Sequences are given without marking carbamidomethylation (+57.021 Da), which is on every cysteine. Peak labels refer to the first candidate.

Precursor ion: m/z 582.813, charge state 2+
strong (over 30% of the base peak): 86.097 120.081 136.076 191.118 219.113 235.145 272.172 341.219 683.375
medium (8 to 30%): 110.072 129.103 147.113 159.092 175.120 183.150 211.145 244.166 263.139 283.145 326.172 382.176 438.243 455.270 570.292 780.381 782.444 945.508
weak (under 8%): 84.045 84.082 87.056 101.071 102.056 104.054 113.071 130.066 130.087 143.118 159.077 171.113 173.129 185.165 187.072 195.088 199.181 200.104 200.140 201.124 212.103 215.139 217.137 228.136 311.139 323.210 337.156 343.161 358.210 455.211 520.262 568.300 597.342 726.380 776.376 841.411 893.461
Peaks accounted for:
147.113: y1
244.166: y2
341.219: y3
570.292: y5
683.375: y6
782.444: y7
945.508: y8
219.113: b2
382.176: b3
129.103: y1-H2O
130.087: y1-NH3
323.210: y3-H2O
191.118: a2
212.103: internal NP
235.145: internal YV-CO
263.139: internal YV
283.145: internal FY-CO
311.139: internal FY
343.161: internal LDN
84.082: imm K-NH3
86.097: imm L/I
87.056: imm N
120.081: imm F
136.076: imm Y
Proposed sequence: AFYVLDNPPK via the M+1 peak 90%
Modifications: none; Intensity explained: 67%; Bond coverage: 7 of 9; Observed mass: 1163.611 Da (M+1 peak)
Probable second peptide in the scan: IPLDEPLDPR (2+, m/z 582.82): y1 175.120, b2 211.145, y2 272.172, b5 568.300, y6 726.380, y7 841.411, b8 893.461

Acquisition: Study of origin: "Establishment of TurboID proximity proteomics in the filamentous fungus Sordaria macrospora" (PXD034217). The sample was taken from Sordaria macrospora. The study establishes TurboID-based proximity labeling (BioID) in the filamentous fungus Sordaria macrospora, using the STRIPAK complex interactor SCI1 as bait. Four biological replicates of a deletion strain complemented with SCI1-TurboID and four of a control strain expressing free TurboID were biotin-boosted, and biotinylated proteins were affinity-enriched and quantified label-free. The proteins underwent trypsin digestion. The peptides were measured on Q Exactive HF. The software merged each recognised isotope cluster into one peak at charge 1.